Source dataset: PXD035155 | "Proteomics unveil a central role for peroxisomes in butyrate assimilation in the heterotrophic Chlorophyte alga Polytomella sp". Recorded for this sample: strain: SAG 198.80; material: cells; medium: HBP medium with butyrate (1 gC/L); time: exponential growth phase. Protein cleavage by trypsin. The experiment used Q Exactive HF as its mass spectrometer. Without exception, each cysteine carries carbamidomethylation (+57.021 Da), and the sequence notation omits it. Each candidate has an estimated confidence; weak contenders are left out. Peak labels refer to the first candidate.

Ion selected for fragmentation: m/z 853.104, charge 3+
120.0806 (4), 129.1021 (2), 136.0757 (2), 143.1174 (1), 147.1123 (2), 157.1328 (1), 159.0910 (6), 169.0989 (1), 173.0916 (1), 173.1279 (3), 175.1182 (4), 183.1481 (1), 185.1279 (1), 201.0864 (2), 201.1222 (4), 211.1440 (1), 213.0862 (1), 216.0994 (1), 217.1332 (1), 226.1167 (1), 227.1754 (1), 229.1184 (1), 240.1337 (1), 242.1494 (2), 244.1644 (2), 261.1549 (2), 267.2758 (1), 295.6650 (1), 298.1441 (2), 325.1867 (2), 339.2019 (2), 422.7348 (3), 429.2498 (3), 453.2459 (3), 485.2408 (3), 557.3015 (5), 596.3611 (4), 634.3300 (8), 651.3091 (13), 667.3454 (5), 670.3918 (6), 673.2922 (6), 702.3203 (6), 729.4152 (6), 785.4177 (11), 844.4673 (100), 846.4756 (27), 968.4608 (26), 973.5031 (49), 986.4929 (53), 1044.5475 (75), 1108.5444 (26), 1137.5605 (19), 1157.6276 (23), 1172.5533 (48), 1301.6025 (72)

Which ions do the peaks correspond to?
y(1) (175.1182) | y(5) (634.3300) | y(7) (844.4673) | y(7)²⁺ (422.7348) | y(8) (973.5031) | y(9) (1044.5475) | y(10) (1157.6276) | b(5) (557.3015) | b(6) (670.3918) | b(7) (785.4177) | b(9) (986.4929) | b(10) (1172.5533) | b(11) (1301.6025) | b(11)²⁺ (651.3091) | y(6)-H2O (729.4152) | b(9)-H2O (968.4608) | b(9)-NH3²⁺ (485.2408) | int. LA-CO (157.1328) | int. AT (173.0916) | int. TV-CO (173.1279) | int. PI-CO (183.1481) | int. LA (185.1279) | int. AE (201.0864) | int. TV (201.1222) | int. PI (211.1440) | int. DL (229.1184) | int. IQ (242.1494) | int. PIQ (339.2019) | imm W (159.0910)

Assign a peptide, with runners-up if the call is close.
RLATDLDNSWEVLAEPIQTVMR
Confidence: almost certain
Alternatives: none in contention

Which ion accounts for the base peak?
m/z 844.4673 is y(7): the last 7 residues (PIQTVMR), charge 1+.

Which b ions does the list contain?
b5, b6, b7, b9, b10 and b11.

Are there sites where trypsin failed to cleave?
1 left uncut: after R1.